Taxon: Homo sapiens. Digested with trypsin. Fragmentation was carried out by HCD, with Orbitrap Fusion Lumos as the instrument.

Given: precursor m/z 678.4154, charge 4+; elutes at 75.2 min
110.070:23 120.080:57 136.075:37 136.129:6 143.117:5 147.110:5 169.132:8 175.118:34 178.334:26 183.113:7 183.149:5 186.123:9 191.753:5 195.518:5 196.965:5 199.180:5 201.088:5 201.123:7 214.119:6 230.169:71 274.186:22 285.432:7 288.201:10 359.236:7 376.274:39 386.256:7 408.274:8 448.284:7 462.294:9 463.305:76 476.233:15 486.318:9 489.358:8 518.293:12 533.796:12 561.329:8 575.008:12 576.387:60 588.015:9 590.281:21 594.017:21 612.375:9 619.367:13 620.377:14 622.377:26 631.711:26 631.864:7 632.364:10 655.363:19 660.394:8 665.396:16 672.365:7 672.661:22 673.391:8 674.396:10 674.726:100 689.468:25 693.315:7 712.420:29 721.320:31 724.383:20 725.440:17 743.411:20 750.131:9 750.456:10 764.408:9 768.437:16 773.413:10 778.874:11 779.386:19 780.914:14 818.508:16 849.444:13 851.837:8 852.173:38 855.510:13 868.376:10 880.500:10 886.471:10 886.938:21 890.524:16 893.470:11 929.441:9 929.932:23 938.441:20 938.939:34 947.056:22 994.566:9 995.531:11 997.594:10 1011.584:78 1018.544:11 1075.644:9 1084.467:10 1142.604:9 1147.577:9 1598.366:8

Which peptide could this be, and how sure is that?
[TMT6plex]-RLHSEVDK[TMT6plex]VLSGLEILSK[TMT6plex] (99%)

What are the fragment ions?
110.070	imm. H
230.169	tag ion
376.274	y1
463.305	y2
533.796	b7(2+)
575.008	b11(3+)
576.387	y3
594.017	b12(3+)
620.377	y13(3+)
631.711	b13(3+)
674.726	b14(3+)
689.468	y4
712.420	b8(2+)
818.508	y5
890.524	b12(2+)
947.056	b13(2+)
1011.584	b14(2+)
1075.644	y8

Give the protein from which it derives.
Phosphatidylinositol 3,4,5-trisphosphate 5-phosphatase 2 (INPPL1, O15357), residues 217 to 234.

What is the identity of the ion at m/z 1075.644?
Peak m/z 1075.644 -> y8: the last 8 residues (SGLEILSK), charge 1+.